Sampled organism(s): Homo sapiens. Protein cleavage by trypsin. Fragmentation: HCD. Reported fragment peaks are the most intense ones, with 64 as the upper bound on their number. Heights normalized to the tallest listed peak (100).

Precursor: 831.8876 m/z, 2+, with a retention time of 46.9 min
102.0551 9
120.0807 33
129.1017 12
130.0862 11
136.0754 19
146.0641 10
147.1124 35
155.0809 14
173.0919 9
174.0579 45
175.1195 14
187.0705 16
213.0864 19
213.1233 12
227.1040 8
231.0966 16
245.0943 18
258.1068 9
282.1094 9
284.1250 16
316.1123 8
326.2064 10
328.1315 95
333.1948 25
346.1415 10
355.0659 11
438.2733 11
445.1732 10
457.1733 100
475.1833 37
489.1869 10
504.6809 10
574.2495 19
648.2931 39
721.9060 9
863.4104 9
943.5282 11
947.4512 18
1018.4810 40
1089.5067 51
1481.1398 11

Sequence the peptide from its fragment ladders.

Precursor m/z 831.8876, charge 2+, neutral mass 1661.761 Da.

y ladder (C-terminus first), start = water + proton (19.018):
y1 147.1124: +128.0946 = K
y2 333.1948: +186.0824 = W
y ion 648.2931: +315.0983 = unidentified residues
y ion 947.4512: +299.1581 = a mass that would fit L/I + W
y ion 1018.4810: +71.0298 = A
y ion 1089.5067: +71.0257 = A
From the final y ion to the full peptide (MH+): 573.26 = unidentified residues

b series read N-terminus first; origin at a proton (1.007):
b1 174.0579: +173.0506 = M with the terminal +42.01
b2 245.0943: +71.0364 = A
b3 346.1415: +101.0472 = T
b4 475.1833: +129.0418 = E
b5 574.2495: +99.0662 = V

These steps get as far as [Acetyl]-MATEVAA[299.1581][315.0983]WK, leaving the gaps open.

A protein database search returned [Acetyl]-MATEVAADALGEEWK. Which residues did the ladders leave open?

299.1581 = DAL (calculated 299.148)
315.0983 = GEE (calculated 315.107)
Its calculated mass is 1661.761 Da, and the precursor gives 1661.761.

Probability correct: 99%
What each peak is:
m/z 457.1733: b4-H2O
m/z 328.1315: b3-H2O
m/z 1089.5067: y10
m/z 174.0579: b1
m/z 1018.4810: y9
m/z 648.2931: y5
m/z 475.1833: b4
m/z 147.1124: y1
m/z 333.1948: y2
m/z 574.2495: b5
m/z 213.0864: TE-H2O internal
m/z 245.0943: b2
m/z 947.4512: y8
m/z 187.0705: AD internal
m/z 231.0966: TE internal
m/z 155.0809: AT-H2O internal
m/z 129.1017: y1-H2O
m/z 130.0862: y1-NH3
m/z 445.1732: EEW internal
m/z 146.0641: a1
m/z 346.1415: b3
m/z 173.0919: AT internal
m/z 258.1068: AAD internal
m/z 102.0551: E immonium
m/z 316.1123: GEE internal